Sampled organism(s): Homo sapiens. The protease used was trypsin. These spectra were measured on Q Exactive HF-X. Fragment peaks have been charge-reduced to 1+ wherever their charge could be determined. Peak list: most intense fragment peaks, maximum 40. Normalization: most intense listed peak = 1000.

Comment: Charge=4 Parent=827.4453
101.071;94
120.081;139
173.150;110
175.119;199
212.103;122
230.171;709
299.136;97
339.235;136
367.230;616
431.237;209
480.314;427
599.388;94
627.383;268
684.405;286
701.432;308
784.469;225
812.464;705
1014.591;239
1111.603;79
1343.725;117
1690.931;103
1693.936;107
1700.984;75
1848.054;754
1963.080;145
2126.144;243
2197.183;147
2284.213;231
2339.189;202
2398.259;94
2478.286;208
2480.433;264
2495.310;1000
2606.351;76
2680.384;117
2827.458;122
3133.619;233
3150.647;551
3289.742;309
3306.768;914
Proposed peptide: [TMT6plex]-HLFGQPNSAYDFK[TMT6plex]TNNPK[TMT6plex]EAGQR
Confidence in the match: firm
PTMs: a TMT 6/10/11-plex tag on the N-terminus, a TMT 6/10/11-plex tag on K13 and a TMT 6/10/11-plex tag on K18
Elemental formula: C139[13C]12H231N38[15N]3O42
Monoisotopic mass: 3305.7514 Da
Intensity explained: 80%
Backbone bonds with an ion: 16 of 22
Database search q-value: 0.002
Source protein: Structural maintenance of chromosomes protein 2 (SMC2, O95347)
Location: 946-968
Measured neutral mass: 3305.752 Da
Order taken from the database: T14-N16, P17-E19, A20-Q22
Fragment assignments: 101.07 [immonium Q]; 120.08 [immonium F]; 175.12 [y1]; 212.10 [internal PN]; 230.17 [tag ion]; 299.14 [internal PNS]; 339.24 [a1]; 367.23 [b1]; 431.24 [y4]; 480.31 [b2]; 599.39 [a3]; 627.38 [b3]; 684.41 [b4]; 784.47 [a5]; 812.46 [b5]; 1014.59 [y7]; 1111.60 [y8-NH3]; 1343.73 [y10]; 1700.98 [y11]; 1848.05 [y12]; 1963.08 [y13]; 2126.14 [y14]; 2197.18 [y15]; 2284.21 [y16]; 2398.26 [y17]; 2478.29 [y18-NH3]; 2495.31 [y18]; 2606.35 [y19-NH3]; 2680.38 [y20]; 2827.46 [y21]; 3306.77 [p]